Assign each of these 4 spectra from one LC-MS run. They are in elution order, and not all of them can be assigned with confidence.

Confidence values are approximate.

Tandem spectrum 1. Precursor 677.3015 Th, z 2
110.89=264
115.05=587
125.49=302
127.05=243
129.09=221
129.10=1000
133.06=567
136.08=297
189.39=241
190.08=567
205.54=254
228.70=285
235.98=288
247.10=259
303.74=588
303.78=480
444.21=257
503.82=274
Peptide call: KQYEDELSGGGGGG
Probability: 60%
Annotated peaks: 115.05 [y2-H2O] | 133.06 [y2] | 136.08 [Y immonium] | 190.08 [y3] | 247.10 [y4]

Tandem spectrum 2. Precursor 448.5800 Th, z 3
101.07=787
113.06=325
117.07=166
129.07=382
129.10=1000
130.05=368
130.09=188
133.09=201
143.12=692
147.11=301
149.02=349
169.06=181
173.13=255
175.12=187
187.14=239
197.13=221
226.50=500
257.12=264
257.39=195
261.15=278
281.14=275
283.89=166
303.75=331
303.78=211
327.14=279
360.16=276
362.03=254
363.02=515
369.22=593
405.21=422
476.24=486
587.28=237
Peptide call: AGQTIVGLQAGSNK
Probability: 90%
Annotated peaks: 101.07 [a2] | 129.07 [b2] | 129.10 [y1-H2O] | 130.09 [y1-NH3] | 147.11 [y1] | 257.12 [b3] | 261.15 [y2] | 405.21 [y4] | 476.24 [y5] | 587.28 [y6-NH3]

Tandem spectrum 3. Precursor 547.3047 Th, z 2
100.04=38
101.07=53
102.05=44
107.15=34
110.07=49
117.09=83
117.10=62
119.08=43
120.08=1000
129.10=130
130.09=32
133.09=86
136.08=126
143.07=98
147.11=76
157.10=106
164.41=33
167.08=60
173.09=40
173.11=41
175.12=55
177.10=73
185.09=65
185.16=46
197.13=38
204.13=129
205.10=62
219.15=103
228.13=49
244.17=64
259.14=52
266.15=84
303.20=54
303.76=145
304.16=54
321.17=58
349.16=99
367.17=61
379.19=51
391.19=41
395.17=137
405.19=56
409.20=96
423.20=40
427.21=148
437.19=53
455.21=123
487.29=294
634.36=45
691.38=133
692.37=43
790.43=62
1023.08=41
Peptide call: VGFVGFPSVGK
Probability: 99%
Annotated peaks: 120.08 [F immonium] | 129.10 [a2] | 130.09 [y1-NH3] | 147.11 [y1] | 157.10 [b2] | 167.08 [PS-H2O internal] | 177.10 [GF-CO internal] | 185.09 [PS internal] | 204.13 [y2] | 205.10 [GF internal] | 303.20 [y3] | 304.16 [b3] | 487.29 [y5] | 634.36 [y6] | 691.38 [y7] | 790.43 [y8]

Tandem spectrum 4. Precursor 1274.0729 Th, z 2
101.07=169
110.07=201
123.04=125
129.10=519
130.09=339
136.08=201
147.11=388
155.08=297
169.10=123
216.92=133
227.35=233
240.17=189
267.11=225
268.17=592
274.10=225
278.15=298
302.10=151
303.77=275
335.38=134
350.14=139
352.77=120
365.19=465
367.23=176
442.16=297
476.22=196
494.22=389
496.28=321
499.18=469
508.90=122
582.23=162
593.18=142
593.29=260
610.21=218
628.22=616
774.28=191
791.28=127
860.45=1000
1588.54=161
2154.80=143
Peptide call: (pyro)-QNTDGEYAMLEHESVPGIVESMK
Probability: 90%
Annotated peaks: 101.07 [Q immonium] | 110.07 [H immonium] | 129.10 [y1-H2O] | 130.09 [y1-NH3] | 136.08 [Y immonium] | 147.11 [y1] | 155.08 [PG internal] | 267.11 [EH internal] | 268.17 [PGI internal] | 274.10 [TDG internal] | 278.15 [y2] | 302.10 [DGE internal] | 365.19 [y3] | 367.23 [VPGI internal] | 442.16 [b4] | 476.22 [y4-H2O] | 494.22 [y4] | 499.18 [b5] | 593.29 [y5] | 610.21 [b6-H2O] | 628.22 [b6] | 791.28 [b7] | 860.45 [y8]

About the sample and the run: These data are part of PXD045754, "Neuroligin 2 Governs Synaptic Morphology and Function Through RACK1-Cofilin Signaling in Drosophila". Taxon: Drosophila melanogaster. Conditions of this sample: extract: affinity pull-down. Proteolysis was carried out with trypsin. Spectra from Q Exactive, fragmentation method HCD.